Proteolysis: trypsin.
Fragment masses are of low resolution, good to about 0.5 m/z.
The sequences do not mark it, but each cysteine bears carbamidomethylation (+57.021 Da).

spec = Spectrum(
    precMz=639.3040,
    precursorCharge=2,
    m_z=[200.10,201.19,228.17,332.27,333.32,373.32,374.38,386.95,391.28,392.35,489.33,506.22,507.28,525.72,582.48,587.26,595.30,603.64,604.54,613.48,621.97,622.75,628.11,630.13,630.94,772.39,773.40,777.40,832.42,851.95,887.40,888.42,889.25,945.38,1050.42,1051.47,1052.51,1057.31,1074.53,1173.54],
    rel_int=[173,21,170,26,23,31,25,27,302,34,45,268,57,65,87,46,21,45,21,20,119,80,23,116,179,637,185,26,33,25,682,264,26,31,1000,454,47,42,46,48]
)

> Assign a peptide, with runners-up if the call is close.
#1 NLYDPDNLEGK (confidence 99%)

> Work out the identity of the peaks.
1050.42: y9
887.40: y8
772.39: y7
1051.47: y9 M+1
391.28: b3
506.22: b4
888.42: y8 M+1
773.40: y7 M+1
200.10: a2
228.17: b2
630.13: parent-18^2
582.48: y10^2
525.72: y9^2
507.28: b4 M+1
1074.53: b9
489.33: b4-17
392.35: b3 M+1
832.42: b7
945.38: b8
373.32: b3-18
386.95: y7^2

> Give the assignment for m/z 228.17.
m/z 228.17 is identified as b2, representing the first 2 residues (NL), charge 1+.

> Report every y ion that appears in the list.
y7, y8, y9 and y10.

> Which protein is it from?
NAD(P)H oxidase (H2O2-forming) (CGI_10025370, K1REJ8), residues 1320 to 1330 (shared; other genes: 5).